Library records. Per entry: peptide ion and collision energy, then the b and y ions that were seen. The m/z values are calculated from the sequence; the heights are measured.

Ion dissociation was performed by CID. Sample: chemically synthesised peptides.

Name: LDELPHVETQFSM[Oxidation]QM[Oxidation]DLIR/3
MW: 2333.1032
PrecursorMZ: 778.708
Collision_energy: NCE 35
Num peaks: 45
229.1183 7 b2
288.2030 24 y2
332.1783 3 y5^2+
353.1819 5 b6^2+
358.1609 20 b3
396.2076 9 y6^2+
401.2871 20 y3
467.2375 2 b8^2+
469.7253 21 y7^2+
471.2449 13 b4
513.2413 60 y8^2+
516.3140 36 y4
568.2977 8 b5
581.7906 24 b10^2+
586.7756 64 y9^2+
650.8049 22 y10^2+
655.3248 37 b11^2+
663.3494 49 y5
698.8408 25 b12^2+
701.3287 36 y11^2+
705.3566 23 b6
765.8500 33 y12^2+
772.3585 3 b13^2+
791.4080 53 y6
804.4250 25 b7
815.3842 14 y13^2+
836.3878 28 b14^2+
883.9136 7 y14^2+
909.9055 21 b15^2+
932.4400 100 y15^2+
933.4677 39 b8
938.4434 41 y7
988.9821 13 y16^2+
1023.9610 61 b17^2+
1025.4755 93 y8
1034.5153 21 b9
1053.5034 50 y17^2+
1162.5739 52 b10
1172.5438 26 y9
1300.6024 3 y10
1309.6423 37 b11
1396.6743 8 b12
1401.6501 2 y11
1543.7097 2 b13
1629.7611 1 y13

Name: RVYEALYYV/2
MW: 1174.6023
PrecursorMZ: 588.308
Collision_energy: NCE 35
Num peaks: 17
256.1768 1 b2
281.1496 27 y2
310.1635 1 b5^2+
366.7056 1 b6^2+
419.2401 1 b3
444.2129 12 y3
448.2372 19 b7^2+
529.7689 100 b8^2+
548.2827 2 b4
557.2970 3 y4
619.3198 3 b5
628.3341 1 y5
732.4039 21 b6
757.3767 1 y6
895.4672 67 b7
920.4400 1 y7
1058.5305 9 b8

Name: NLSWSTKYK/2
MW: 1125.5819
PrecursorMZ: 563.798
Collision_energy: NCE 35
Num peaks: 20
228.1343 21 b2
270.1630 1 y4^2+
310.1761 7 y2
313.6790 1 y5^2+
315.1663 6 b3
406.7187 1 y6^2+
409.2138 1 b7^2+
438.2711 5 y3
450.2347 19 y7^2+
501.2456 1 b4
506.7767 16 y8^2+
539.3188 7 y4
588.2776 1 b5
626.3508 26 y5
689.3253 1 b6
812.4301 40 y6
817.4203 2 b7
899.4622 100 y7
980.4836 7 b8
1012.5462 1 y8

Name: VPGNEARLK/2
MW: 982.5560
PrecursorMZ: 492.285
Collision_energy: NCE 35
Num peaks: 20
147.1128 1 y1
197.1284 2 b2
244.1712 8 y4^2+
254.1499 1 b3
260.1969 2 y2
365.7140 2 y6^2+
368.1928 2 b4
394.2247 8 y7^2+
416.2980 3 y3
419.2325 3 b8^2+
442.7511 100 y8^2+
487.3351 5 y4
497.2354 1 b5
568.2725 2 b6
616.3777 4 y5
724.3737 1 b7
730.4206 2 y6
787.4421 11 y7
837.4577 3 b8
884.4948 2 y8

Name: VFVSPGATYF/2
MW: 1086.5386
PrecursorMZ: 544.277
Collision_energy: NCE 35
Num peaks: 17
166.0863 13 y1
247.1441 13 b2
329.1496 10 y2
346.2125 15 b3
430.1973 26 y3
433.2445 60 b4
501.2344 3 y4
530.2973 15 b5
558.2559 2 y5
587.3188 1 b6
655.3086 100 y6
658.3559 31 b7
742.3406 24 y7
759.4036 15 b8
841.4091 3 y8
922.4669 38 b9
988.4775 1 y9

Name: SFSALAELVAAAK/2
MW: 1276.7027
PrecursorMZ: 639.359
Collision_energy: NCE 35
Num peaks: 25
218.1499 8 y2
235.1077 8 b2
289.1870 25 y3
322.1397 4 b3
360.2242 45 y4
393.1768 5 b4
443.2738 3 y9^2+
459.2926 33 y5
506.2609 22 b5
522.3084 5 y11^2+
572.3766 19 y6
577.2980 15 b6
595.8426 1 y12^2+
701.4192 52 y7
706.3406 8 b7
772.4564 100 y8
819.4247 18 b8
885.5404 36 y9
918.4931 28 b9
956.5775 13 y10
989.5302 28 b10
1043.6095 45 y11
1060.5674 14 b11
1131.6045 13 b12
1190.6780 1 y12

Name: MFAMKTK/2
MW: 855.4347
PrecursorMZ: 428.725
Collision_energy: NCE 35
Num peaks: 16
147.1128 1 y1
248.1605 3 y2
254.1516 1 y4^2+
279.1162 25 b2
289.6702 1 y5^2+
305.1480 1 b5^2+
350.1533 11 b3
355.6718 1 b6^2+
363.2044 10 y6^2+
376.2554 4 y3
481.1938 1 b4
507.2959 15 y4
578.3331 100 y5
609.2888 1 b5
710.3364 2 b6
725.4014 31 y6

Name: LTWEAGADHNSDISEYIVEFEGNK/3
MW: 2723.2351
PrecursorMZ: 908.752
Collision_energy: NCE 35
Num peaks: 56
261.1557 3 y2
318.1772 11 y3
362.1690 2 y6^2+
401.2183 6 b3
447.2198 11 y4
468.2453 6 y8^2+
491.2249 8 b9^2+
530.2609 11 b4
548.2463 7 b10^2+
591.7623 9 b11^2+
594.2882 58 y5
601.2980 13 b5
614.2982 3 y10^2+
649.2758 36 b12^2+
657.8143 13 y11^2+
658.3195 11 b6
705.8179 54 b13^2+
714.3563 19 y12^2+
723.3308 75 y6
729.3566 23 b7
749.3339 33 b14^2+
771.8698 10 y13^2+
813.8552 61 b15^2+
815.3857 13 y14^2+
822.3992 100 y7
844.3835 25 b8
872.4072 44 y15^2+
895.3868 78 b16^2+
935.4833 50 y8
940.9367 10 y16^2+
951.9288 79 b17^2+
981.4424 4 b9
998.4501 37 y17^2+
1001.4631 78 b18^2+
1033.9688 31 y18^2+
1062.4795 54 y19^2+
1065.9844 91 b19^2+
1095.4854 9 b10
1097.9980 56 y20^2+
1098.5466 79 y9
1162.5193 30 y21^2+
1182.5175 11 b11
1204.0399 40 b21^2+
1227.5892 21 y10
1297.5443 20 b12
1306.0828 12 y23^2+
1314.6212 22 y11
1410.6284 18 b13
1427.7053 7 y12
1497.6605 6 b14
1542.7322 3 y13
1626.7030 2 b15
1629.7643 1 y14
1743.8071 1 y15
1789.7664 4 b16
1902.8505 3 b17